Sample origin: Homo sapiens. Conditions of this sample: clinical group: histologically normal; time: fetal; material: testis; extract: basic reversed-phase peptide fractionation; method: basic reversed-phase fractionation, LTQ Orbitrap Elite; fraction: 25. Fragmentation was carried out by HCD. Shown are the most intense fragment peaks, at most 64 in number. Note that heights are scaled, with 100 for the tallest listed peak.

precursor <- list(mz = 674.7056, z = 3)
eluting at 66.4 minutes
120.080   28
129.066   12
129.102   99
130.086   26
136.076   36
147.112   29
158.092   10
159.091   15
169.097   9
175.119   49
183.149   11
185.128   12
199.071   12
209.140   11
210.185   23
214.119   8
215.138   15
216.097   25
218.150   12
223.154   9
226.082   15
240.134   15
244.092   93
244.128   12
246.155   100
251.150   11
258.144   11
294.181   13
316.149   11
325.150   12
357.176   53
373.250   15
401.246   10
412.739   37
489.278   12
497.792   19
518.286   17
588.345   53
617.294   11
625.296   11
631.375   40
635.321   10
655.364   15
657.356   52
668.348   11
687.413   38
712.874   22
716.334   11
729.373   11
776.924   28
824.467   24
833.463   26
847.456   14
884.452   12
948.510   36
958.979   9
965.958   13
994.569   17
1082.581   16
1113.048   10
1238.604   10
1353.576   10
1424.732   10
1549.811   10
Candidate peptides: {"NEILKDLSDGIHVVKDAR": "near certain"}
Mods: none
Calculated mass: 2021.0906 Da
Precursor error: +2.2 ppm
Explained intensity: 48%
Bond coverage: 12 of 17
Protein match: Cytoskeleton-associated protein 4 (CKAP4, Q07065)
Residues: 209-226
Measured neutral mass: 2021.095 Da
Peak annotations:
m/z 158.092: y1-NH3
m/z 175.119: y1
m/z 216.097: a2
m/z 223.154: internal IH-CO
m/z 226.082: b2-H2O
m/z 244.092: b2
m/z 244.128: internal KD
m/z 246.155: y2
m/z 251.150: internal IH
m/z 316.149: internal DLS
m/z 357.176: b3
m/z 412.739: y7^2
m/z 489.278: y4
m/z 497.792: y9^2
m/z 588.345: y5
m/z 655.364: y12^2
m/z 668.348: b12^2
m/z 687.413: y6
m/z 712.874: y13^2
m/z 776.924: y14^2
m/z 824.467: y7
m/z 833.463: y15^2
m/z 994.569: y9